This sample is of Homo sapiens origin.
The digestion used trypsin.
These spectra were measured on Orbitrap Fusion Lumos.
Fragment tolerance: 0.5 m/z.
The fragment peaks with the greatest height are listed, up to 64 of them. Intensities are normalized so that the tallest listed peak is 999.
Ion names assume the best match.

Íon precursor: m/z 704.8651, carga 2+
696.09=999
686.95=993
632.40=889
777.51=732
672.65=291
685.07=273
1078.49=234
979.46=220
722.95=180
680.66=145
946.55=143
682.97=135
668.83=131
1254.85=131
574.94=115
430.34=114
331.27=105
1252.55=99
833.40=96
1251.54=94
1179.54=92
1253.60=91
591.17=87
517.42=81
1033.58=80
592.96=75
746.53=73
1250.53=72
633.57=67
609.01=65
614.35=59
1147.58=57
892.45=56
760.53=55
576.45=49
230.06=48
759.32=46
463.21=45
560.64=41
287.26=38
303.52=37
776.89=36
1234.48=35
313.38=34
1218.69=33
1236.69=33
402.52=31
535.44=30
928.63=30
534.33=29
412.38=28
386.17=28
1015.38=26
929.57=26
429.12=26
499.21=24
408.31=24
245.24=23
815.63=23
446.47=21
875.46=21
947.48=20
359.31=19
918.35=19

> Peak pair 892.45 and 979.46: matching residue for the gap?
A difference of 87.01 is observed; it matches serine (S), residue mass 87.03.

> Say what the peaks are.
245.24 [y2-17]; 331.27 [b1]; 359.31 [y3-17]; 412.38 [b2-18]; 430.34 [b2]; 463.21 [y4]; 517.42 [b3]; 576.45 [y5]; 614.35 [b4-18]; 632.40 [b4]; 633.57 [b4 iso1]; 696.09 [parent-18^2]; 746.53 [b5]; 777.51 [y7]; 833.40 [b6]; 875.46 [y8-17]; 892.45 [y8]; 928.63 [b7-18]; 946.55 [b7]; 947.48 [b7 iso1]; 979.46 [y9]; 1033.58 [b8]; 1078.49 [y10]; 1147.58 [b9]

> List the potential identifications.
1. (+229.16)-TVSDNSLSNSR (0.99)

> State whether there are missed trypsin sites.
None present.

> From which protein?
Formin-binding protein 1 (FNBP1, Q96RU3), residues 294 to 304.